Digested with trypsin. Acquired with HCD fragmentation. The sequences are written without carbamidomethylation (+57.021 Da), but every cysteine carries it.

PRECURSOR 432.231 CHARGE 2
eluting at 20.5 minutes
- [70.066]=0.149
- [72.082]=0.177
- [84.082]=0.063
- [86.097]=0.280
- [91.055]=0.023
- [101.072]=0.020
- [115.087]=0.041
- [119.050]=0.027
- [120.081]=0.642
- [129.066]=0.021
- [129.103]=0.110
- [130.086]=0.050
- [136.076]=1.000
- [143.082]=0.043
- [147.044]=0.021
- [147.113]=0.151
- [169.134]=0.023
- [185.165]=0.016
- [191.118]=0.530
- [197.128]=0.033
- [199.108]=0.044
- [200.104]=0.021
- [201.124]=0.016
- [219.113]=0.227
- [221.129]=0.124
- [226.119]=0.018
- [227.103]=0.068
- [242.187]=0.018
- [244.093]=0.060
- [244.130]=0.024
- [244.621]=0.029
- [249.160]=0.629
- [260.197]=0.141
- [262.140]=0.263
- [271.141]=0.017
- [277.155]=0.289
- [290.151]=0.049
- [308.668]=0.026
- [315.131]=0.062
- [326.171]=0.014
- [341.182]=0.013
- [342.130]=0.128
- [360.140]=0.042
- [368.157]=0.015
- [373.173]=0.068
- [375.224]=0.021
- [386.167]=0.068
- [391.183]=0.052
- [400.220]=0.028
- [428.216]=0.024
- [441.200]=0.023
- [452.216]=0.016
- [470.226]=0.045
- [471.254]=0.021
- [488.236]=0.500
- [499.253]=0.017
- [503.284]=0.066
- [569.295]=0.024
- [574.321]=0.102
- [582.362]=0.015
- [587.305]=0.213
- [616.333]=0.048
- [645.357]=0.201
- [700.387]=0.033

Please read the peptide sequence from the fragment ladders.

Charge 2+ and m/z 432.231 put the neutral mass of the precursor at 862.447 Da.

The y series goes from the C-terminus, and its starting value is water plus a proton (19.018):
y1 147.113: +128.095 = K
y2 262.140: +115.027 = D
y3 391.183: +129.043 = E
y4 488.236: +97.053 = P
y5 587.305: +99.069 = V
y6 700.387: +113.082 = L/I
Remainder from the last y ion to MH+: 163.07 = Y

The peptide in the match is YLVPEDK, at 862.444 Da by calculation. Caveat: nothing in these steps tells L from I.

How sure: 99%
Peak labels: 70.07 imm. P | 72.08 imm. V | 84.08 imm. K-NH3 | 86.10 imm. L/I | 129.10 y1-H2O | 130.09 y1-NH3 | 136.08 imm. Y | 147.11 y1 | 169.13 internal VP-CO | 197.13 internal VP | 199.11 internal PE-CO | 227.10 internal PE | 244.13 y2-H2O | 244.62 y4++ | 249.16 a2 | 262.14 y2 | 277.16 b2 | 326.17 internal VPE | 342.13 internal PED | 373.17 y3-H2O | 391.18 y3 | 441.20 internal VPED | 470.23 y4-H2O | 488.24 y4 | 569.30 y5-H2O | 587.31 y5 | 700.39 y6